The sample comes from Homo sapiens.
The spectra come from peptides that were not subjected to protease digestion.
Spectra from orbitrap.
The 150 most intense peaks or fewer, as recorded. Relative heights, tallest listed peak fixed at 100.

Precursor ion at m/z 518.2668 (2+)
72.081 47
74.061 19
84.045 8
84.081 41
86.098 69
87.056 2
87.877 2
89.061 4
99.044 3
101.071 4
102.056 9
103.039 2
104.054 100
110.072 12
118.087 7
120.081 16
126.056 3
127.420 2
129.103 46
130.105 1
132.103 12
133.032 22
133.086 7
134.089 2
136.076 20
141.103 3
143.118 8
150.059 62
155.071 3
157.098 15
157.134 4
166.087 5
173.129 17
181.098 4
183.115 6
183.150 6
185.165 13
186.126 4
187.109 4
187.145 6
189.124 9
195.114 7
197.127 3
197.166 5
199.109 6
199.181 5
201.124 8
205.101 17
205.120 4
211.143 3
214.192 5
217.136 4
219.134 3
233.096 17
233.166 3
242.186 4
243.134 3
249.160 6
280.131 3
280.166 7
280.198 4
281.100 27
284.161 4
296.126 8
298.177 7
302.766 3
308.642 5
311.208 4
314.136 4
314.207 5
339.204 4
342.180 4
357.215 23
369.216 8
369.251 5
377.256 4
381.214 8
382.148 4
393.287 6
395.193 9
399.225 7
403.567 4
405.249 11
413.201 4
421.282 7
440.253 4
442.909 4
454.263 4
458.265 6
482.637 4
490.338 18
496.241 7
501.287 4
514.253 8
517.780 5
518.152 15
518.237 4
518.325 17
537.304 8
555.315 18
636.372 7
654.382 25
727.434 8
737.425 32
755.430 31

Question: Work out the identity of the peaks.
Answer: M immonium (104.054) | L/I immonium (86.098) | y1 (150.059) | V immonium (72.081) | K-NH3 immonium (84.081) | b7-H2O (737.425) | b7 (755.430) | y2 (281.100) | b6 (654.382) | b3 (357.215) | T immonium (74.061) | b5 (555.315) | TM internal (233.096) | TV-CO internal (173.129) | TM-CO internal (205.101) | b5-H2O (537.304) | a7 (727.434) | TV internal (201.124) | b7-H2O^2+ (369.216) | DPT-H2O internal (296.126) | PTVT internal (399.225) | PTV-H2O internal (280.166) | PTV internal (298.177) | b6-H2O (636.372) | PT internal (199.109) | TV-H2O internal (183.115) | a2 (214.192) | b3-H2O (339.204) | DPTV internal (413.201) | b2 (242.186) | y3 (382.148) | b4 (454.263) | DPT internal (314.136) | PT-H2O internal (181.098)

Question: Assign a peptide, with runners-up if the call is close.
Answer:
- KIDPTVTMM | firm

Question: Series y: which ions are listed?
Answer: y1, y2 and y3.